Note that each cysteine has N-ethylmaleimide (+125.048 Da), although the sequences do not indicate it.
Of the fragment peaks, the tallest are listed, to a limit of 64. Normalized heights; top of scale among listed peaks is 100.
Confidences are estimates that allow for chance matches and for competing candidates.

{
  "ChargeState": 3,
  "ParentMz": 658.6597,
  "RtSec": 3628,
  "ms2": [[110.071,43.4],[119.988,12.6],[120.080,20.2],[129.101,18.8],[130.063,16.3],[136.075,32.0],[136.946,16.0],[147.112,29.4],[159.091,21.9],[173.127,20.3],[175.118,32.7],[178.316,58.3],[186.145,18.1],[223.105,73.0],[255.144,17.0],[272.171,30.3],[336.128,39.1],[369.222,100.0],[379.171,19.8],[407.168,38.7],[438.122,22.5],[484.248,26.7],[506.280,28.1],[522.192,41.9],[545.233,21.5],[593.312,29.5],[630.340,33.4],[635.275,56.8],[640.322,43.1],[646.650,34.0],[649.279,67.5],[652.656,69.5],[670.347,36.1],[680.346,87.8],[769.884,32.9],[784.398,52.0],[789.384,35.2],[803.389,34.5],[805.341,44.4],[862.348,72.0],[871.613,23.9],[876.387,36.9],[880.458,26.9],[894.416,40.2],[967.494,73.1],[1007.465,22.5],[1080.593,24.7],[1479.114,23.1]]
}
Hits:
1. [Gln->pyro-Glu]-QSHADLSTAISSLSSHPPR - 0.99
PTMs: cyclisation to pyroglutamate on the N-terminus; Molecular formula: C83H132N26O30; Mass error: -1.5 ppm; Backbone bonds with an ion: 12 of 18; Source protein: BY PROTMAP: gi|472585030|gb|EMS22596.1| oxysterol-binding protein [Rhodosporidium toruloides NP11] gi|647403349|emb|CDR49477.1| RHTO0S27e00518g1_1 [Rhodosporidium toruloides] (FGENESH: predicted gene_6.32, A0A0K3CBX3); Position in protein: 324-342; Neutral mass: 1972.957 Da; Order taken from the database: Q1-H3, S7-I10, S12-L13
Assignments: Imm-H = 110.071, y1 = 175.118, y2-NH3 = 255.144, y2 = 272.171, b3 = 336.128, y3 = 369.222, a4 = 379.171, b4 = 407.168, y9 2+ = 484.248, y4 = 506.280, b5 = 522.192, y5 = 593.312, b6 = 635.275, parent-H2O 3+ = 652.656, y13 2+ = 670.347, y6 = 680.346, y15 2+ = 784.398, b8-H2O = 805.341, b9-H2O = 876.387, y8 = 880.458, y9 = 967.494, b10 = 1007.465

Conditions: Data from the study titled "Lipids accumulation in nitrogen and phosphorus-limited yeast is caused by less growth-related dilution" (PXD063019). The study's record names Yarrowia lipolytica and Rhodotorula toruloides. The sample: strain: IFO0880; material: cells; method: label-free data-dependent acquisition, Orbitrap Fusion Lumos. Digestion: trypsin. Frag. method: HCD.